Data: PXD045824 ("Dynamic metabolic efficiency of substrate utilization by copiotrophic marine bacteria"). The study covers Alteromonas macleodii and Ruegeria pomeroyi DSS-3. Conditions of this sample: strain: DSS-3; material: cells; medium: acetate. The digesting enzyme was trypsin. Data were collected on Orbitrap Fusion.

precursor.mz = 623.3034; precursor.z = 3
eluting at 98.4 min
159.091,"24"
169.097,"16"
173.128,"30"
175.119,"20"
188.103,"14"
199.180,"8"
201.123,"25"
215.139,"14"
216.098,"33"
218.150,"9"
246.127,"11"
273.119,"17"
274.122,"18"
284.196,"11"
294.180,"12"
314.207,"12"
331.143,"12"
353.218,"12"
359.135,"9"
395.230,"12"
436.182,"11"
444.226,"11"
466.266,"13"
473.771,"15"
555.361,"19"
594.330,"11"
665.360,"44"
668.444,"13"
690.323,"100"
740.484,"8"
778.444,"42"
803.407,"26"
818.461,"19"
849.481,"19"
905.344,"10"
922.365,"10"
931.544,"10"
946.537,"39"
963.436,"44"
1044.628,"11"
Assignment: NTGYWGDQPALAQATFK
Estimated confidence: 0.99
Other possibilities: n/a
Mods: none; Formula: C85H122N22O26; Intensity explained: 44%; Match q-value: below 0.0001; Protein: Peptide/opine/nickel uptake family ABC transporter, periplasmic substrate-binding protein (SPO0101, Q5LWP6); Protein positions: 201-217; Species: Ruegeria pomeroyi
Peak labels:
159.091	immonium W
169.097	internal PA
188.103	a2
216.098	b2
273.119	b3
294.180	y2
353.218	internal PALA
359.135	internal WGD
395.230	y3
436.182	b4
466.266	y4
473.771	y9 2+
665.360	y6
778.444	y7
849.481	y8
905.344	b8-NH3
922.365	b8
946.537	y9
Probable second peptide in the scan: GLIC(cam)LPMTADR (2+, m/z 623.82): y1 175.119, b3 284.196, b4 444.226, y6 690.323, y7 803.407, y8 963.436